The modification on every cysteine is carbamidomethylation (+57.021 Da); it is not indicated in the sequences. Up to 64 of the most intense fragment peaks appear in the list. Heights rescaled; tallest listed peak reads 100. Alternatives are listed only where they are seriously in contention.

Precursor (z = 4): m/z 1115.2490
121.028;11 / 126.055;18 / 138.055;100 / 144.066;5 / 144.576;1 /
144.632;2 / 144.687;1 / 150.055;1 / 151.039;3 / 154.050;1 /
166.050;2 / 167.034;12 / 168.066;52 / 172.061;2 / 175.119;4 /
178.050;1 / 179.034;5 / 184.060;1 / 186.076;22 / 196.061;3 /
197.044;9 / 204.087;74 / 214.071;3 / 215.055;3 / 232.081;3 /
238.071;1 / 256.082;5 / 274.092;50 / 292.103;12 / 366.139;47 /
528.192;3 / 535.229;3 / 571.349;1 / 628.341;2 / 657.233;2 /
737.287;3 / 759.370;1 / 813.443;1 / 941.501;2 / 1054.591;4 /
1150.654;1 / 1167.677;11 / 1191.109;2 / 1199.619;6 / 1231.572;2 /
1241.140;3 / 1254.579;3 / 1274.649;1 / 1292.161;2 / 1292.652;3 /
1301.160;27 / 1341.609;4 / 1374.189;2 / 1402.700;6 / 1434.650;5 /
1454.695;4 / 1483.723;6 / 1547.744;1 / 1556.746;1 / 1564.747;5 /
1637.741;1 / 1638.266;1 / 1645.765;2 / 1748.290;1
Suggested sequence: KIESINQQLLPLGN[+2059.7349]ISDNMDR (fairly confident)
PTMs: an N-glycan of composition HexNAc4Hex5Fuc1NeuAc1 on N14
Theoretical neutral mass: 4456.9671 Da
Precursor error: -0.1 ppm
Share of listed intensity explained: 78%
Protein's organism: Homo sapiens
Observed mass: 4456.967 Da
Order taken from the database: K1-I5, N6-Q7, P11-I15, S16-D17, N18-D20
Explained peaks: 175.119 y1, 535.229 y4, 737.287 y6, 1231.572 y11, 571.349 b5, 813.443 b7, 941.501 b8, 1054.591 b9, 1167.677 b10, 1150.654 b10-NH3, 138.055 ox HexNAc fragment, 144.066 ox HexNAc fragment, 168.066 ox HexNAc-2H2O, 186.076 ox HexNAc-H2O, 204.087 ox HexNAc, 274.092 ox NeuAc-H2O, 292.103 ox NeuAc, 366.139 ox HexHexNAc, 528.192 ox Hex2HexNAc, 657.233 ox HexHexNAcNeuAc, 1199.619 Y0++, 1301.160 Y1++, 1374.189 Y1+Fuc++, 1402.700 Y2++, 1483.723 Y3++, 1564.747 Y4++, 1645.765 Y5++

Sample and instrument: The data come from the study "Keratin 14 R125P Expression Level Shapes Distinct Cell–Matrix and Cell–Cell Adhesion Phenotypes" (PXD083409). Taxon: Homo sapiens. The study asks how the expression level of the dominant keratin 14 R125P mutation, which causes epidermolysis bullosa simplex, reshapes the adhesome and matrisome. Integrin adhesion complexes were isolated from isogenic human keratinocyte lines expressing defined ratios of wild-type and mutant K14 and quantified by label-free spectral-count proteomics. Experimental condition: material: integrin adhesion complexes from keratinocytes; time: 72 h culture; extract: DTBP-crosslinked integrin adhesion complex isolation, in-gel trypsin digestion. Proteolysis: trypsin. Mass spectrometer: Q Exactive HF.